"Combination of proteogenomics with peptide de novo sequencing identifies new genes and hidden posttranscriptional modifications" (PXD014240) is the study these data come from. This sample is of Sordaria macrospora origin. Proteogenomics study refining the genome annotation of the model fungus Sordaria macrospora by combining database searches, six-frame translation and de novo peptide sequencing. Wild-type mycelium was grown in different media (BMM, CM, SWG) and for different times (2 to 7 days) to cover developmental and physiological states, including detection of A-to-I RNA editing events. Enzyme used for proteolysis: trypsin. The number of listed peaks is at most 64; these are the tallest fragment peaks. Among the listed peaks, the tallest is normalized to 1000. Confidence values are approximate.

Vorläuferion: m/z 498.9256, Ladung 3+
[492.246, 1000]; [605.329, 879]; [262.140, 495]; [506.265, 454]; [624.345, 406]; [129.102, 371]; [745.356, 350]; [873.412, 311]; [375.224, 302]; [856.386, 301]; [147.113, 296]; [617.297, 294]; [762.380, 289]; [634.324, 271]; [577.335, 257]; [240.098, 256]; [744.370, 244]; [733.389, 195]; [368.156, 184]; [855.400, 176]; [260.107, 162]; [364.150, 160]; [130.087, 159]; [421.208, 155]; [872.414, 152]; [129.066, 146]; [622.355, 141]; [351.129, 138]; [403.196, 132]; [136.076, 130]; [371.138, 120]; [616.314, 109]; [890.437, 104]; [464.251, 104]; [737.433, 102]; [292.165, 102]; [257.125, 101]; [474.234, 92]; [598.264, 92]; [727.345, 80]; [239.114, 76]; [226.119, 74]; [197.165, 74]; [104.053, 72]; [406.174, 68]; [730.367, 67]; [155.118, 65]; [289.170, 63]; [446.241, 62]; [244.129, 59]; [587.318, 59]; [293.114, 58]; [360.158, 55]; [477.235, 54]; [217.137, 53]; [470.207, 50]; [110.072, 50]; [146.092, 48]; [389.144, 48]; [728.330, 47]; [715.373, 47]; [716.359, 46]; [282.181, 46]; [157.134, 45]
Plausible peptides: {"KYEAIQQQMLDK": "firm, 99%"}
Mods: none
Formula: C65H107N17O21S
Backbone bonds with an ion: 10 of 11
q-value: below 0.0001
Source protein: V-type proton ATPase catalytic subunit A (SMACR_07533, A0A8S8ZUJ3)
Neutral mass: 1493.755 Da
Annotation: 104.05: M immonium, 129.10: y1-H2O, 130.09: y1-NH3, 136.08: Y immonium, 147.11: y1, 244.13: y2-H2O, 257.13: int. QQ, 260.11: int. QM, 262.14: y2, 292.17: b2, 293.11: int. YE, 360.16: int. MLD, 364.15: int. YEA, 375.22: y3, 403.20: b3-H2O, 421.21: b3, 464.25: a4, 474.23: b4-H2O, 477.24: int. YEAI, 492.25: b4, 506.27: y4, 577.34: a5, 587.32: b5-H2O, 605.33: b5, 616.31: y5-H2O, 617.30: y5-NH3, 634.32: y5, 715.37: b6-H2O, 716.36: b6-NH3, 733.39: b6, 744.37: y6-H2O, 745.36: y6-NH3, 762.38: y6, 873.41: y7-NH3, 890.44: y7